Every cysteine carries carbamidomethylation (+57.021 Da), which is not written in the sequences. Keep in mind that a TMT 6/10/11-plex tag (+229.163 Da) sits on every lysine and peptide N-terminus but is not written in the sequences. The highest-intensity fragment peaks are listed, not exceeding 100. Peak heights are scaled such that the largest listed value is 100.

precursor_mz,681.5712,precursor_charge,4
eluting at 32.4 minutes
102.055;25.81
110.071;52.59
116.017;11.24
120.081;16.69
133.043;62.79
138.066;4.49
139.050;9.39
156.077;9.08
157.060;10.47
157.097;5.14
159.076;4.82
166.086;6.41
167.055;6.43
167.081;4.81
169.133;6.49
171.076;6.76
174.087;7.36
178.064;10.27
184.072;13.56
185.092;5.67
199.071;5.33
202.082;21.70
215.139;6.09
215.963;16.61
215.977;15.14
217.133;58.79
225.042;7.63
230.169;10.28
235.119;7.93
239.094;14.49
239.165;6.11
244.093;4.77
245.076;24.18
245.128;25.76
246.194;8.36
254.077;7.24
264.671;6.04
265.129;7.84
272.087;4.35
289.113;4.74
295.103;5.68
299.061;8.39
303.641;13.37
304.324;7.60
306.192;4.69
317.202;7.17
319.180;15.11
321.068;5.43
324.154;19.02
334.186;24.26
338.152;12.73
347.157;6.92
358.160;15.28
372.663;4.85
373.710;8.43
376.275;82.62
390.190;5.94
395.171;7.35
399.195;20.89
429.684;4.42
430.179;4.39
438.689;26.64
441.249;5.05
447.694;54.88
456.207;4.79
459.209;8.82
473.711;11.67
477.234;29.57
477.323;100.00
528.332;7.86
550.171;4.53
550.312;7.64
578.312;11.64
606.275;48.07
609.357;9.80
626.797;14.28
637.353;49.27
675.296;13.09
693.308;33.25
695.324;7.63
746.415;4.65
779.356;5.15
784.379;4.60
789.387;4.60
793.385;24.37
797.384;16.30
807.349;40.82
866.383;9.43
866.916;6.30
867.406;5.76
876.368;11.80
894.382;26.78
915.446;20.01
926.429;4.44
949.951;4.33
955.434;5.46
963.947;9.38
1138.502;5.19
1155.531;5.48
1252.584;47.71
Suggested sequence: SCESNSPFPVHPGTAECCTK (prob. 99%)
Elemental formula: C108[13C]8H181N29[15N]2O38S3 | Precursor mass error: +0.1 ppm | Intensity explained: 68% | Cleavages seen: 16 of 19 | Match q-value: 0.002 | Source protein: Vitamin D-binding protein (GC, P02774) | Taxon: Homo sapiens | Measured neutral mass: 2722.256 Da
Peak annotations:
  376.28 y_1 +K
  477.32 y_2 +T
  239.17 y_2(2+)
  637.35 y_3 +C
  319.18 y_3(2+)
  797.38 y_4 +C
  399.20 y_4(2+)
  926.43 y_5 +E
  1155.53 y_8 +GTA
  1252.58 y_9 +P
  626.80 y_9(2+)
  695.32 y_10(2+) +H
  793.39 y_12(2+) +PV
  866.92 y_13(2+) +F
  915.45 y_14(2+) +P
  317.20 b_1 +S
  477.23 b_2 +C
  606.28 b_3 +E
  693.31 b_4 +S
  807.35 b_5 +N
  894.38 b_6 +S
  1138.50 b_8 +PF
  963.95 b_16(2+)
  390.19 y_4-H2O(2+)
  784.38 y_12-H2O(2+)
  949.95 y_15-H2O(2+)
  675.30 b_4-H2O
  876.37 b_6-H2O
  955.43 b_16-NH3(2+)
  779.36 a_5
  866.38 a_6
  157.10 internal-SP-CO
  159.08 internal-GT
  167.08 internal-SP-H2O
  174.09 internal-SN-CO
  184.07 internal-SN-H2O
  185.09 internal-SP
  202.08 internal-SN
  217.13 internal-PF-CO
  235.12 internal-HP
  245.13 internal-PF
  289.11 internal-SNS
  321.07 internal-CC
  334.19 internal-PVH
  441.25 internal-PFPV
  456.21 internal-PGTAE
  102.06 immonium E
  110.07 immonium H
  120.08 immonium F
  133.04 immonium C(cam)
  230.17 intact tag

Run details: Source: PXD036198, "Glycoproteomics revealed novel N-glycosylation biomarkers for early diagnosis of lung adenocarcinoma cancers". Source species: Homo sapiens. Sample conditions: material: blood plasma; extract: HILIC-enriched N-glycopeptides, deglycosylated with PNGase F; mixed groups: stage I lung adenocarcinoma and healthy controls. Peptides were produced with trypsin as the protease. MS instrument: Q Exactive HF | fragmentation: HCD.